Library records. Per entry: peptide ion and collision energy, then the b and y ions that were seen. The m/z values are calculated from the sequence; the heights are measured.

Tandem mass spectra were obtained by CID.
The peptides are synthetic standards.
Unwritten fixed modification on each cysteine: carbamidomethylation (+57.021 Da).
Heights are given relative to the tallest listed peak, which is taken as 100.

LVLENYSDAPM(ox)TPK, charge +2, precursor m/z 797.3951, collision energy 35
244.166	4	y2+
326.244	5	b3+
345.213	5	y3+
431.702	1	y8++
455.286	7	b4+
492.249	3	y4+
513.234	1	y9++
569.329	8	b5+
570.255	5	y10++
589.301	100	y5+
634.777	2	y11++
660.339	35	y6+
691.319	61	y12++
732.393	21	b6+
740.853	2	y13++
775.365	28	y7+
819.425	3	b7+
862.398	82	y8+
934.452	18	b8+
1005.489	36	b9+
1025.461	32	y9+
1102.542	1	b10+
1139.504	44	y10+
1249.577	6	b11+
1268.546	22	y11+
1350.625	11	b12+
1381.630	12	y12+
1447.677	1	b13+
1480.699	1	y13+

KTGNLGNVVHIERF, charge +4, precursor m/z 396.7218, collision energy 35
144.089	1	b3++
161.597	1	y2++
166.086	12	y1+
201.111	1	b4++
230.150	1	b2+
234.462	1	y5+++
257.653	12	b5++
267.485	1	y6+++
286.164	42	b6++
287.171	4	b3+
300.508	4	y7+++
322.187	2	y2+
338.522	15	y8+++
343.185	6	b7++
351.190	11	y5++
357.530	22	y9+++
378.552	11	b11+++
401.214	51	b4+
421.567	1	b12+++
433.239	1	y11+++
442.253	1	b9++
450.259	47	y7++
451.230	8	y3+
452.246	2	y12+++
473.600	1	b13+++
485.928	2	y13+++
507.280	100	y8++
510.783	5	b10++
514.298	12	b5+
535.791	100	y9++
564.314	9	y4+
567.325	1	b11++
571.320	5	b6+
592.333	4	y10++
631.846	1	b12++
649.354	1	y11++
685.363	2	b7+
701.373	1	y5+
784.431	1	b8+
800.441	1	y6+

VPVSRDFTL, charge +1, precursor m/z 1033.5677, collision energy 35
296.197	1	b3+
380.218	3	y3+
383.229	5	b4+
495.245	3	y4+
539.330	65	b5+
651.346	11	y5+
654.357	100	b6+
738.378	44	y6+
801.425	28	b7+
837.446	42	y7+
902.473	75	b8+
934.499	16	y8+

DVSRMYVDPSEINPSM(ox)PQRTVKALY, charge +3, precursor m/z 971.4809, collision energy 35
295.142	3	b5++
295.165	3	y2+
297.186	1	y5++
302.135	1	b3+
366.202	2	y3+
376.673	1	b6++
426.208	1	b7++
458.236	7	b4+
489.790	2	y8++
494.297	13	y4+
532.247	2	b9++
538.317	6	y9++
575.763	2	b10++
589.276	4	b5+
593.366	4	y5+
611.834	2	y10++
640.285	13	b11++
655.350	2	y11++
694.413	27	y6+
696.827	9	b12++
752.340	18	b6+
753.848	16	b13++
760.898	10	y13++
802.375	5	b14++
817.440	23	y14++
850.515	12	y7+
851.408	100	b7+
881.961	12	y15++
919.408	11	b16++
925.477	2	y16++
966.435	8	b8+
974.004	3	y17++
978.573	5	y8+
1031.517	6	y18++
1031.964	6	b18++
1063.488	3	b9+
1075.626	36	y9+
1081.052	2	y19++
1110.015	2	b19++
1150.520	6	b10+
1162.583	11	y20++
1210.073	79	b21++
1222.661	3	y10+
1279.562	33	b11+
1309.639	6	b23++
1309.693	6	y11+
1349.670	1	y23++
1392.646	18	b12+
1406.746	18	y12+
1506.689	29	b13+
1520.789	7	y13+
1603.742	1	b14+
1633.873	1	y14+
1690.774	1	b15+
1762.916	1	y15+
1837.810	2	b16+
1849.948	1	y16+
1947.000	1	y17+

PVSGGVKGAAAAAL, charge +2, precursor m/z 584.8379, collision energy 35
197.128	6	b2+
203.139	6	y2+
274.176	2	y3+
284.160	4	b3+
313.187	1	b7++
341.182	1	b4+
345.213	2	y4+
386.240	1	y9++
398.203	3	b5+
412.735	1	b10++
416.250	2	y5+
443.261	1	y11++
448.253	11	b11++
483.772	77	b12++
487.287	1	y6+
497.272	26	b6+
519.291	100	b13++
536.311	1	y13++
544.309	3	y7+
625.367	9	b7+
672.404	4	y8+
682.388	2	b8+
753.425	7	b9+
771.472	3	y9+
824.462	11	b10+
828.494	2	y10+
885.515	4	y11+
895.500	17	b11+
966.537	25	b12+
972.547	29	y12+
1037.574	5	b13+
1071.616	1	y13+

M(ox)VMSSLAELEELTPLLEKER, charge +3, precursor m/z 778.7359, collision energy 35
247.111	6	b2+
304.162	1	y2+
378.152	10	b3+
394.237	1	y6++
432.257	2	y3+
442.764	2	y7++
465.184	3	b4+
493.287	3	y8++
552.216	1	b5+
561.299	2	y4+
614.351	2	y10++
665.300	2	b6+
674.383	2	y5+
678.872	4	y11++
735.414	7	y12++
736.337	7	b7+
787.467	1	y6+
799.935	10	y13++
835.454	29	y14++
865.379	2	b8+
884.520	10	y7+
891.996	17	y15++
935.512	28	y16++
979.028	100	y17++
985.568	5	y8+
1016.023	1	b18++
1080.544	1	b19++
1094.083	10	y19++
1098.652	3	y9+
1107.506	1	b10+
1227.694	1	y10+
1236.549	1	b11+
1349.633	1	b12+
1356.737	1	y11+
1450.680	1	b13+
1469.821	1	y12+
1598.864	1	y13+
1782.985	1	y15+

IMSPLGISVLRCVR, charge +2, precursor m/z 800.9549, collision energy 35
245.132	10	b2+
274.187	5	y2+
332.164	9	b3+
429.217	8	b4+
434.218	34	y3+
445.255	12	y7++
501.797	7	y8++
530.308	28	y9++
542.301	9	b5+
584.350	4	b11++
586.850	6	y10++
590.319	12	y4+
599.322	20	b6+
635.377	83	y11++
664.365	12	b12++
678.893	100	y12++
703.403	7	y5+
712.406	16	b7+
713.899	15	b13++
744.413	54	y13++
802.472	1	y6+
889.504	18	y7+
898.507	38	b9+
1002.588	6	y8+
1011.591	7	b10+
1059.609	12	y9+
1167.692	23	b11+
1172.693	3	y10+
1269.746	11	y11+
1327.723	14	b12+
1356.778	7	y12+
1426.791	58	b13+

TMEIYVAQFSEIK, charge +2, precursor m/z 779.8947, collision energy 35
233.095	4	b2+
260.197	10	y2+
362.138	23	b3+
376.203	1	y6++
389.239	25	y3+
461.256	1	y8++
475.222	19	b4+
476.271	32	y4+
542.787	2	y9++
599.329	3	y10++
623.340	31	y5+
638.285	20	b5+
663.851	6	y11++
729.371	5	y12++
737.354	42	b6+
751.398	54	y6+
808.391	16	b7+
822.436	83	y7+
921.504	61	y8+
936.450	12	b8+
1083.518	28	b9+
1084.567	100	y9+
1170.550	34	b10+
1197.651	24	y10+
1299.593	7	b11+
1326.694	22	y11+
1412.677	23	b12+

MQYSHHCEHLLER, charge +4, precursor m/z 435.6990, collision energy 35
152.584	1	y2++
175.119	1	y1+
209.126	1	y3++
223.134	1	y5+++
260.106	7	b2+
262.111	1	b6+++
265.668	4	y4++
266.149	4	y6+++
304.162	3	y2+
315.455	1	b7+++
324.134	1	b5++
334.198	1	y5++
365.178	10	y8+++
392.663	1	b6++
398.719	2	y6++
404.155	2	b9+++
410.865	8	y9+++
417.246	8	y3+
423.170	2	b3+
439.875	1	y10+++
441.850	1	b10+++
472.679	1	b7++
478.735	3	y7++
479.545	1	b11+++
494.230	100	y11+++
510.202	1	b4+
522.559	1	b12+++
530.330	3	y4+
536.916	31	y12+++
537.200	31	b8++
547.264	8	y8++
605.729	9	b9++
615.793	2	y9++
647.261	1	b5+
659.309	2	y10++
662.271	1	b10++
667.389	1	y5+
740.841	1	y11++
783.335	1	b12++
784.320	1	b6+
796.431	1	y6+
956.462	1	y7+
1073.393	1	b8+
1093.521	1	y8+

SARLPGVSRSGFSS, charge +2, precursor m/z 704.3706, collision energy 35
315.178	26	b3+
340.150	3	y3+
341.206	6	b7++
364.172	1	y7++
397.172	2	y4+
428.262	12	b4+
442.217	1	y9++
462.772	13	b9++
484.204	5	y5+
490.743	8	y10++
506.288	5	b10++
525.314	3	b5+
534.799	6	b11++
547.285	2	y11++
582.336	8	b6+
608.333	18	b12++
625.336	10	y12++
640.305	13	y6+
651.849	86	b13++
660.855	84	y13++
681.404	22	b7+
727.337	12	y7+
768.436	5	b8+
826.405	2	y8+
883.427	12	y9+
924.537	4	b9+
980.480	100	y10+
1011.569	1	b10+
1068.591	2	b11+
1093.564	34	y11+
1215.659	1	b12+
1302.691	1	b13+